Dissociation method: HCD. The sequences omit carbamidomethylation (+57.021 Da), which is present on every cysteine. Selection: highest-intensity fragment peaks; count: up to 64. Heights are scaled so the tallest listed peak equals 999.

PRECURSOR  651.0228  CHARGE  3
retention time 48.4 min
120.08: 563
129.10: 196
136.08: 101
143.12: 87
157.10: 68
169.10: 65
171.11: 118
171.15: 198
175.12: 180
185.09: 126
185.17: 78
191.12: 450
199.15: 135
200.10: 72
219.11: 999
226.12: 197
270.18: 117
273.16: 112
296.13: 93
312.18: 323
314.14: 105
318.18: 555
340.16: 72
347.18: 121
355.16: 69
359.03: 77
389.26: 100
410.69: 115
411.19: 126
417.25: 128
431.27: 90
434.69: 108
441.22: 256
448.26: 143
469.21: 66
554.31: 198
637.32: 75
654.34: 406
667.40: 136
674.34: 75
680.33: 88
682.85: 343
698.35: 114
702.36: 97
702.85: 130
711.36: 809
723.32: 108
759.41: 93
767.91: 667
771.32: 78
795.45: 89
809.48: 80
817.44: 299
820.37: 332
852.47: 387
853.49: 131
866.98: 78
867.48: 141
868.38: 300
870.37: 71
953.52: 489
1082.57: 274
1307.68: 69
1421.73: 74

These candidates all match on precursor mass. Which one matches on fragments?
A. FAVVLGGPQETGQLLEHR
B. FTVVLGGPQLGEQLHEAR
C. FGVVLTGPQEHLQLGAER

A
Matching the b and y ions to the spectrum gives 20 for A, 1 for B and 1 for C.

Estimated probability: 99%
Peak identities: 175.12 -> y1, 312.18 -> y2, 441.22 -> y3, 554.31 -> y4, 667.40 -> y5, 795.45 -> y6, 852.47 -> y7, 953.52 -> y8, 1082.57 -> y9, 1307.68 -> y11, 654.34 -> y11^2, 682.85 -> y12^2, 1421.73 -> y13, 711.36 -> y13^2, 767.91 -> y14^2, 817.44 -> y15^2, 866.98 -> y16^2, 219.11 -> b2, 318.18 -> b3, 417.25 -> b4, 674.34 -> y12-17^2, 702.36 -> y13-18^2, 702.85 -> y13-17^2, 191.12 -> a2, 389.26 -> a4, 143.12 -> internal AV-28, 171.11 -> internal AV, 171.15 -> internal VV-28, 199.15 -> internal VV, 226.12 -> internal PQ, 270.18 -> internal AVV, 340.16 -> internal GGPQ, 355.16 -> internal PQE, 120.08 -> Imm-F, 867.48 -> y16^2+i